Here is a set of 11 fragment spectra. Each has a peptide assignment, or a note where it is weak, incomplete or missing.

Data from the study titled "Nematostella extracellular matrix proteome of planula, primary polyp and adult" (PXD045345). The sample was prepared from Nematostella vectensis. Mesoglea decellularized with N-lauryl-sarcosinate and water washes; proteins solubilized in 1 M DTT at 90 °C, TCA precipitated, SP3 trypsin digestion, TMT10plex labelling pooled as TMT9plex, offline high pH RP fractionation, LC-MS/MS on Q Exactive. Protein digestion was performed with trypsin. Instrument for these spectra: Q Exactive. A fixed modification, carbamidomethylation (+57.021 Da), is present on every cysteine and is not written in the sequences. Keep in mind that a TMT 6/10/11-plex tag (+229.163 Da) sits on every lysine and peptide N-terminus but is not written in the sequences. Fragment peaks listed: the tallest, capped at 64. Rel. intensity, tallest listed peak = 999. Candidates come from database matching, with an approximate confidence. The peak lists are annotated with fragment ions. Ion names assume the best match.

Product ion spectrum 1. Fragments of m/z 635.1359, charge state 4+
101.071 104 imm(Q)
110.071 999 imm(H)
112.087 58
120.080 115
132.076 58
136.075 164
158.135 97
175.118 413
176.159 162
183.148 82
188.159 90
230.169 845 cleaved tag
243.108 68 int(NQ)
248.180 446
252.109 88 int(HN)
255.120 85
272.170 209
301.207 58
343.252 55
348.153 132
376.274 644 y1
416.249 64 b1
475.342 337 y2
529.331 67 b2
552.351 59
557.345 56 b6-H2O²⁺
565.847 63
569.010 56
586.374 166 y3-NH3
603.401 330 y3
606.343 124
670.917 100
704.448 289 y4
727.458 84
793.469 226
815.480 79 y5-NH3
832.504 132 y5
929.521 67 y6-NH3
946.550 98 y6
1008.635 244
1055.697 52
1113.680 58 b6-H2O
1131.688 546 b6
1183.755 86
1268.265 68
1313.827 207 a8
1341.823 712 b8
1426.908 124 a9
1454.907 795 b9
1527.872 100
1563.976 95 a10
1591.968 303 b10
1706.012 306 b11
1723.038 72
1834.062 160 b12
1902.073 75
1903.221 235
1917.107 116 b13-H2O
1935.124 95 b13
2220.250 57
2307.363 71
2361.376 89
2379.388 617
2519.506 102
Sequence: WLSGTKPILHNQTQVK (prob. 0.99)
Formula: C108[13C]12H196N27[15N]3O29 | Calculated mass: 2536.5098 Da | Bond coverage: 11 of 15 | Residues the ladder does not order: S3-K6, P7-I8

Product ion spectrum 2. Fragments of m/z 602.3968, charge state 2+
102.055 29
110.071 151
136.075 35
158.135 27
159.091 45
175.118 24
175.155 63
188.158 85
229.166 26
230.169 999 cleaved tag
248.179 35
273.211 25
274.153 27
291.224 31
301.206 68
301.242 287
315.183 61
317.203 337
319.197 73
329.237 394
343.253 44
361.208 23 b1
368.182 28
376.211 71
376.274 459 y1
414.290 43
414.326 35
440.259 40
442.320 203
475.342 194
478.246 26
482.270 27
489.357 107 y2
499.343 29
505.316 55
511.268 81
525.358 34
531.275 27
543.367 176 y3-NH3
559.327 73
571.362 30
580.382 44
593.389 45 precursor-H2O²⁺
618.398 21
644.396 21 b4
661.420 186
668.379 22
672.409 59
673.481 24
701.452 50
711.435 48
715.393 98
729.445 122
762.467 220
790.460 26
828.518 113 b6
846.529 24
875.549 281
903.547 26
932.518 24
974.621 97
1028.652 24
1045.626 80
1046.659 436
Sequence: MIAVALK (prob. 0.40)

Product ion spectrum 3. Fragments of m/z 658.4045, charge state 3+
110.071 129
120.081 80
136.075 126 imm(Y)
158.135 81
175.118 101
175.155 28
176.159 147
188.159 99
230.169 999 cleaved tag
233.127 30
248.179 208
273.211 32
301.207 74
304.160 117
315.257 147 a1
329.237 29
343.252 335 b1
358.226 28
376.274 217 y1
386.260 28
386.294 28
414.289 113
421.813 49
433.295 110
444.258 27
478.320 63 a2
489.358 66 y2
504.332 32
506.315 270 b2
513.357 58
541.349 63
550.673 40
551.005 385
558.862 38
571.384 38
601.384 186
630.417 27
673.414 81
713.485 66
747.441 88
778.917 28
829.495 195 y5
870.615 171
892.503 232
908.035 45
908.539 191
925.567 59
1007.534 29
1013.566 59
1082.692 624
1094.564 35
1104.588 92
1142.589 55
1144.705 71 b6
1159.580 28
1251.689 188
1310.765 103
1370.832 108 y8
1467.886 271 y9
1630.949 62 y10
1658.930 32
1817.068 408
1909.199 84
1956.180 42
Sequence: LYPPSKPENLK (prob. 0.80)

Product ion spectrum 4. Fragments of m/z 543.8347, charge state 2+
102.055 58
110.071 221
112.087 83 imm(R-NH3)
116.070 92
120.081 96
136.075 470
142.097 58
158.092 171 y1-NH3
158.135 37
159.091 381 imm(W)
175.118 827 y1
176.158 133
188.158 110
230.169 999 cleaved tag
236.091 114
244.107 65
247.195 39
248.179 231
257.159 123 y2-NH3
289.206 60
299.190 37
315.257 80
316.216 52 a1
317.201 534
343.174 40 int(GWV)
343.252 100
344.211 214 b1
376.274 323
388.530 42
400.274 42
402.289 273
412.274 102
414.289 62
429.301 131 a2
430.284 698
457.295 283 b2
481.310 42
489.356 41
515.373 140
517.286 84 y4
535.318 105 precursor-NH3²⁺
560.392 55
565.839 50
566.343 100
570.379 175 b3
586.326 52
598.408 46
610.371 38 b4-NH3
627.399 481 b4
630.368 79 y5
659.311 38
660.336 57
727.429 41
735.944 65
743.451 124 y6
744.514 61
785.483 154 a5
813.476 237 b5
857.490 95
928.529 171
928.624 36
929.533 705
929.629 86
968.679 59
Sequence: NLIGWVR (prob. 0.90)
Formula: C48[13C]4H84N13[15N]O11 | Calculated mass: 1085.6549 Da | Bond coverage: 6 of 6 | Residues the ladder does not order: none

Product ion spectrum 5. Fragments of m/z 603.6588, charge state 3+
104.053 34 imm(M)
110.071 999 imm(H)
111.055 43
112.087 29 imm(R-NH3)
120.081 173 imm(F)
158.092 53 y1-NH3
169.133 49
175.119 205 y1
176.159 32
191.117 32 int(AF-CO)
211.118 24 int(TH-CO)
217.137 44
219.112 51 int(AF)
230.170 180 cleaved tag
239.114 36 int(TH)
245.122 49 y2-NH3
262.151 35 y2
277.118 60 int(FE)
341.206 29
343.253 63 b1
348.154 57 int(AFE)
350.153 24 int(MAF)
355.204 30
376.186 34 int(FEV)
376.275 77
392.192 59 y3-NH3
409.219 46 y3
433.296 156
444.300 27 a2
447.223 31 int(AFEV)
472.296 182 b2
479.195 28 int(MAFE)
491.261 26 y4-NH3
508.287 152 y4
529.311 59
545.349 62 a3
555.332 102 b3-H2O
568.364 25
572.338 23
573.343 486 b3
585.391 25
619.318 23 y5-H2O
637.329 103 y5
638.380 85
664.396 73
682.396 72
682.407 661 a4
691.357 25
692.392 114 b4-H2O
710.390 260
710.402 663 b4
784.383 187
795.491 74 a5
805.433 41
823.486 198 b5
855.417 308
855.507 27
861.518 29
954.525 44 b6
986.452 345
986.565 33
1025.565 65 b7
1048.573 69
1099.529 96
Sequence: IETHLMAFEVFSR (prob. 0.99)
Formula: C80[13C]4H130N19[15N]O22S | Calculated mass: 1807.9494 Da | Bond coverage: 12 of 12 | Residues the ladder does not order: none

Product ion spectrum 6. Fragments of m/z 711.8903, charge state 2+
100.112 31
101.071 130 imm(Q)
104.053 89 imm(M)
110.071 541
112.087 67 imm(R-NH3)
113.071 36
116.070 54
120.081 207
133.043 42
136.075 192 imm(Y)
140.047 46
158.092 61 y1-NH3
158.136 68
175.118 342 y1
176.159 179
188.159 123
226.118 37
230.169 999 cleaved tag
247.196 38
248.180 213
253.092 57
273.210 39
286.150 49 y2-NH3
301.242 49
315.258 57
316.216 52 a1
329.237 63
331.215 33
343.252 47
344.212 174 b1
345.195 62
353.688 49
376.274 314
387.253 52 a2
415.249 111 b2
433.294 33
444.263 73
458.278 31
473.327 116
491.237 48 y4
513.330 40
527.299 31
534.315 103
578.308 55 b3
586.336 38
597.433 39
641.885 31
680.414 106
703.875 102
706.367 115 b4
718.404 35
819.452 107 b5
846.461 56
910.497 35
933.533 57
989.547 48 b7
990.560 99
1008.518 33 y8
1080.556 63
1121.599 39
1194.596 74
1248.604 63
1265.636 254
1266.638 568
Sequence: NAYQLLGMQR (prob. 0.95)
Formula: C59[13C]4H104N17[15N]O17S | Calculated mass: 1421.7652 Da | Bond coverage: 8 of 9 | Residues the ladder does not order: M8-Q9

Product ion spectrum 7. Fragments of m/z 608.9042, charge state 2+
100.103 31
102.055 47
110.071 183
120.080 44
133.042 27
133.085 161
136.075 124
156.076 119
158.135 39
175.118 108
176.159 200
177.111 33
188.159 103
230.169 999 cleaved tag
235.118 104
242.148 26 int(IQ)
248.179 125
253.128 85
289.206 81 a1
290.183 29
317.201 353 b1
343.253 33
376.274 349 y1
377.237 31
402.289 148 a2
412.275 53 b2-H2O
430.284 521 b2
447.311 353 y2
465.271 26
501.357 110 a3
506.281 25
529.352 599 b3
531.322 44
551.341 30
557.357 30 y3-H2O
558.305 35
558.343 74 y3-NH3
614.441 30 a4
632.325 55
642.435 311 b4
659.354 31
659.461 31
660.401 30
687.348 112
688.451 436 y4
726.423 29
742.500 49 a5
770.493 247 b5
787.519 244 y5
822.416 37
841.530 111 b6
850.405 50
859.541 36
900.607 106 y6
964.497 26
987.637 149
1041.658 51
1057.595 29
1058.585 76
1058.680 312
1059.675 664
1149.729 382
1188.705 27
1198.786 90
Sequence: SLVIQAK (prob. 0.90)
Formula: C50[13C]8H103N11[15N]2O14 | Calculated mass: 1215.7957 Da | Bond coverage: 6 of 6 | Residues the ladder does not order: none

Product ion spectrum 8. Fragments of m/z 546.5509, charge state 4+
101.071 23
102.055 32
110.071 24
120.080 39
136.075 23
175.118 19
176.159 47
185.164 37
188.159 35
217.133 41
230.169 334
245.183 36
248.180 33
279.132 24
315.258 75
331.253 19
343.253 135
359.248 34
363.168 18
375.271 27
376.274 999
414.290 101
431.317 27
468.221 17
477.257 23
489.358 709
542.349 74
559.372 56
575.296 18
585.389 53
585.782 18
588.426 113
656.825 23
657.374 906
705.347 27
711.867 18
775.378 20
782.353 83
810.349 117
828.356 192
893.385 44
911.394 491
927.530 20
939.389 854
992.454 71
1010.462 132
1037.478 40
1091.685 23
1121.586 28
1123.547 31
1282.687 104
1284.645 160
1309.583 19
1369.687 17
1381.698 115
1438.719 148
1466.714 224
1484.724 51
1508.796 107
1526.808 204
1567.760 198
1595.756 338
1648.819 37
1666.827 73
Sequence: unassigned

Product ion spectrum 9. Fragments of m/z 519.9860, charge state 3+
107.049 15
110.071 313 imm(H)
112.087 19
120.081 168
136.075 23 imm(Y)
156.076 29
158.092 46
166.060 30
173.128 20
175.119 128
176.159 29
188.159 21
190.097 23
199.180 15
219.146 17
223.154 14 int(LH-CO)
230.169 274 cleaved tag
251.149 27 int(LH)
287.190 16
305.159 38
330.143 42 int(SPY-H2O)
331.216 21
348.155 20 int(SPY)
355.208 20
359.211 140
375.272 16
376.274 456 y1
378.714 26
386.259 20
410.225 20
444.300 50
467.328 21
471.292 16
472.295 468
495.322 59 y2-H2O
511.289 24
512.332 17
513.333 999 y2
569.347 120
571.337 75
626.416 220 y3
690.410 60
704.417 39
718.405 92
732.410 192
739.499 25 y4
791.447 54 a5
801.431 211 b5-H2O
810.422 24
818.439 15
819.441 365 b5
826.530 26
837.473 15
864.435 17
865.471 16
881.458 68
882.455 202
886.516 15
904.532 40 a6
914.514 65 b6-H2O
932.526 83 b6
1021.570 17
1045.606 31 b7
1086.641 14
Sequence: ISPYEILHK (prob. 0.75)

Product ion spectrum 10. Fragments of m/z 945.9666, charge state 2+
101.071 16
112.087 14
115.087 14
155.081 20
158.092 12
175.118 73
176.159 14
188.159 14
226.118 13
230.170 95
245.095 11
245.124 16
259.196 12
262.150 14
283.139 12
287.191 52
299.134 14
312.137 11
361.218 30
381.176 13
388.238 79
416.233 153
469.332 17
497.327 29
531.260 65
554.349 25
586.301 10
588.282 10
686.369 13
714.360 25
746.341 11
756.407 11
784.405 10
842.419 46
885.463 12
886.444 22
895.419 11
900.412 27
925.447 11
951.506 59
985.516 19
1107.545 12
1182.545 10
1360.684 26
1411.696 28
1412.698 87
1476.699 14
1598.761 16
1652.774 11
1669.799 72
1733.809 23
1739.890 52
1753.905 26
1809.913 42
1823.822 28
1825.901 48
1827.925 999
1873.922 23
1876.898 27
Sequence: unidentified

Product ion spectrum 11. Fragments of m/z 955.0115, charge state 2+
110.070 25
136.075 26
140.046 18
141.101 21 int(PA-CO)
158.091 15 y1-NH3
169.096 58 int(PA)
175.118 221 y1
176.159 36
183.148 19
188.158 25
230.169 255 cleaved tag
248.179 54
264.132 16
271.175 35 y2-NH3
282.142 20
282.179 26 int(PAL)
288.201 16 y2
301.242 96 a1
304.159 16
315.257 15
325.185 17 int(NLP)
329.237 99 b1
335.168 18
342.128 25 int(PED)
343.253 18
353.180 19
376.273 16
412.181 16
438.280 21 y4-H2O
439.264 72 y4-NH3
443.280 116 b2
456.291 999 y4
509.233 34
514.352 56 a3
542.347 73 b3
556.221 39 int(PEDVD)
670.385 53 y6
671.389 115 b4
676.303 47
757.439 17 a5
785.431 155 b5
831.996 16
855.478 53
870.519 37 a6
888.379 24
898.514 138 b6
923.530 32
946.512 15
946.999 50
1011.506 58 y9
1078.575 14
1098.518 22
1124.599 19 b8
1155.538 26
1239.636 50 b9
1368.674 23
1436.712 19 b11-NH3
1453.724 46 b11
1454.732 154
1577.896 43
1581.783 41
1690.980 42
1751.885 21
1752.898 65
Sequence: VNVENLPEDVDPALR (prob. 0.99)
Formula: C80[13C]4H138N21[15N]O28 | Calculated mass: 1908.0155 Da | Bond coverage: 11 of 14 | Residues the ladder does not order: P7-E8, V10-D11, P12-A13